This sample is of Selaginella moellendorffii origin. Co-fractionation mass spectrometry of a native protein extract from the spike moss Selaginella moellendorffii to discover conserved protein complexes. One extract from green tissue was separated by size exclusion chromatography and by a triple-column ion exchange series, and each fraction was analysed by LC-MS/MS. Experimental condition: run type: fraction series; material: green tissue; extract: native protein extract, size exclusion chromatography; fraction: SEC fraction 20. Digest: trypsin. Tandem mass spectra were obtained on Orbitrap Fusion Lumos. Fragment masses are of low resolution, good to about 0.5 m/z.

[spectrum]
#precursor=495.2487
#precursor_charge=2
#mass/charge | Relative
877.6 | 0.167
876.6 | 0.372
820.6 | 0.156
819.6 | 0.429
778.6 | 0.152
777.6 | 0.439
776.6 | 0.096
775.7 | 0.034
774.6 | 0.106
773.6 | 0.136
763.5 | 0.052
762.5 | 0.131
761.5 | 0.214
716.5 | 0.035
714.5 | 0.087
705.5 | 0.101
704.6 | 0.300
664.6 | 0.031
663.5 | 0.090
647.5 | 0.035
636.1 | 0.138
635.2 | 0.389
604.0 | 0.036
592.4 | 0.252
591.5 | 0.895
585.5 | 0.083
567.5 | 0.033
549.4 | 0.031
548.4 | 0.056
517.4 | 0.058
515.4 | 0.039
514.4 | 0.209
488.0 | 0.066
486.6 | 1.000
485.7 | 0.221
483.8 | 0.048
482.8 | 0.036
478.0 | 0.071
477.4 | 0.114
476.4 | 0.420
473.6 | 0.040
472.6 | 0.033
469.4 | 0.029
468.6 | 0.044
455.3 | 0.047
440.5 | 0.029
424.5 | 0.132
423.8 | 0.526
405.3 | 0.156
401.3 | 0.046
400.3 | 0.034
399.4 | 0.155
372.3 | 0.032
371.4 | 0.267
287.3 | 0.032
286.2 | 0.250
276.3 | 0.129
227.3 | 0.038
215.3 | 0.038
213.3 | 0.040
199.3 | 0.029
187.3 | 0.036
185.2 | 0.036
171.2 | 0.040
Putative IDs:
1. LGDLDAETR, 0.99
Modified residues: none | Elemental formula: C40H68N12O17 | Error: +0.3 ppm | Neutral mass: 988.483 Da
Interpreted peaks:
y2 276.3
y3 405.3
y4 476.4
y5 591.5
y6 704.6
y7 819.6
y8 876.6
b2 171.2
b3 286.2
b4 399.4
b5 514.4
b6 585.5
b7 714.5
b6-H2O 567.5
a4 371.4
prec-H2O++ 486.6
b4 13C 400.3
y4 13C 477.4
b5 13C 515.4
y5 13C 592.4
y6 13C 705.5
y7 13C 820.6
y8 13C 877.6